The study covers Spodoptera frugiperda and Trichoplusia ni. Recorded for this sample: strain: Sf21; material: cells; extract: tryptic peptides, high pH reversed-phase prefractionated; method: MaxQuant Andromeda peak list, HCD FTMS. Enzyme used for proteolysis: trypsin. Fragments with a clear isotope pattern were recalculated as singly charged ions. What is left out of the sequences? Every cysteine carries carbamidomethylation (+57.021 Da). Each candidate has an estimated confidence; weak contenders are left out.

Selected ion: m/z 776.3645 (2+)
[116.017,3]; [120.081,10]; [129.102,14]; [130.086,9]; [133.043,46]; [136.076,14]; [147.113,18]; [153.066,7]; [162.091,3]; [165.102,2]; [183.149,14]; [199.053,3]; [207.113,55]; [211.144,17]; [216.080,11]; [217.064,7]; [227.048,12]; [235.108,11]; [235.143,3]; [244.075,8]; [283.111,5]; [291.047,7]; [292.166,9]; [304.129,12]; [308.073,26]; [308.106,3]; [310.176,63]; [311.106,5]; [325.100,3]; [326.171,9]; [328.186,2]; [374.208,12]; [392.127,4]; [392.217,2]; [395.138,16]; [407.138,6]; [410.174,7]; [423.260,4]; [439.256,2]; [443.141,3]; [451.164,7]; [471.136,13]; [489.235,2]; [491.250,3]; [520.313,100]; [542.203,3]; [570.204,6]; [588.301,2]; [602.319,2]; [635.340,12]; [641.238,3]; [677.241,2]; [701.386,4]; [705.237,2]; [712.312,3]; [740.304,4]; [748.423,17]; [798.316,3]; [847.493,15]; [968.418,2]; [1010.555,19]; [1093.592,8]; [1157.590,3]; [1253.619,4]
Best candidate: SFCM(+15.99)YVLDPIYK
Est. probability: 99%
Runners-up: none close
PTMs: oxidation on M4; Calculated mass: 1550.7149 Da; Error: -0.3 ppm; Bond coverage: 10 of 11
Interpreted peaks:
[116.017,3] (none); [120.081,10] (immonium F); [129.102,14] (y1-H2O); [130.086,9] (y1-NH3); [133.043,46] (immonium C(cam)); [136.076,14] (immonium Y); [147.113,18] (y1); [153.066,7] (none); [162.091,3] (none); [165.102,2] (none); [183.149,14] (int. PI-CO); [199.053,3] (none); [207.113,55] (a2); [211.144,17] (int. PI); [216.080,11] (none); [217.064,7] (none); [227.048,12] (none); [235.108,11] (b2); [235.143,3] (none); [244.075,8] (none); [283.111,5] (int. M(+15.99)Y-CO); [291.047,7] (none); [292.166,9] (y2-H2O); [304.129,12] (none); [308.073,26] (int. CM(+15.99)); [308.106,3] (int. FC); [310.176,63] (y2); [311.106,5] (int. M(+15.99)Y); [325.100,3] (none); [326.171,9] (int. LDP); [328.186,2] (int. VLD); [374.208,12] (int. PIY); [392.127,4] (none); [392.217,2] (none); [395.138,16] (b3); [407.138,6] (none); [410.174,7] (int. M(+15.99)YV); [423.260,4] (y3); [439.256,2] (int. LDPI); [443.141,3] (none); [451.164,7] (none); [471.136,13] (int. CM(+15.99)Y); [489.235,2] (int. DPIY); [491.250,3] (int. YVLD); [520.313,100] (y4); [542.203,3] (none); [570.204,6] (int. CM(+15.99)YV); [588.301,2] (none); [602.319,2] (none); [635.340,12] (y5); [641.238,3] (b5-CH4SO); [677.241,2] (a5); [701.386,4] (none); [705.237,2] (b5); [712.312,3] (none); [740.304,4] (b6-CH4SO); [748.423,17] (y6); [798.316,3] (none); [847.493,15] (y7); [968.418,2] (b8-CH4SO); [1010.555,19] (y8); [1093.592,8] (y9-CH4SO); [1157.590,3] (y9); [1253.619,4] (y10-CH4SO)